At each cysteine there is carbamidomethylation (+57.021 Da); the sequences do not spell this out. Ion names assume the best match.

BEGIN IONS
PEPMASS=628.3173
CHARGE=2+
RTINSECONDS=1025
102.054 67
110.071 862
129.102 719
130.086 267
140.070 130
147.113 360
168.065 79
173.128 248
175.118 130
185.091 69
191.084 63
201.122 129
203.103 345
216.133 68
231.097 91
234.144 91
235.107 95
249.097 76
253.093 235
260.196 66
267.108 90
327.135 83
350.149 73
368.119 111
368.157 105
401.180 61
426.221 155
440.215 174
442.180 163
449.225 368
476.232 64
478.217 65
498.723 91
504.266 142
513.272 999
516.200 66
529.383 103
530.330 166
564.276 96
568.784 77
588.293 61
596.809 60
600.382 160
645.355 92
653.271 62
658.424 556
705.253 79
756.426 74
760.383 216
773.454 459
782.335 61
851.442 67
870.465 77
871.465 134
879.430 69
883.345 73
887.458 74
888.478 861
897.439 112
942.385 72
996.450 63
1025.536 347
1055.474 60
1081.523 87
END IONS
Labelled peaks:
y8++: 513.27
imm H: 110.07
y7: 888.48
y1-H2O: 129.10
y5: 658.42
y6: 773.45
y1: 147.11
y8: 1025.54
a2: 203.10
y1-NH3: 130.09
int HD: 253.09
b7++: 442.18
y8-H2O++: 504.27
int HDD: 368.12
b3: 368.16
y4: 529.38
b2: 231.10
b8++: 498.72
int EH: 267.11
y7-H2O: 870.47
y9-H2O++: 568.78
int EH-H2O: 249.10
y6-NH3: 756.43
b3-H2O: 350.15
b7: 883.35
imm E: 102.05
y2: 260.20
int DER: 401.18
Candidate: TEHDDERLLK
Probability: 0.99
Modified residues: none
Chemical formula: C52H86N16O20
Monoisotopic mass: 1254.6204 Da
Explained intensity: 66%
Neutral mass: 1254.620 Da

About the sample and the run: Sample details: run type: standard. Method used for fragmentation: HCD. Source: synthetic peptides.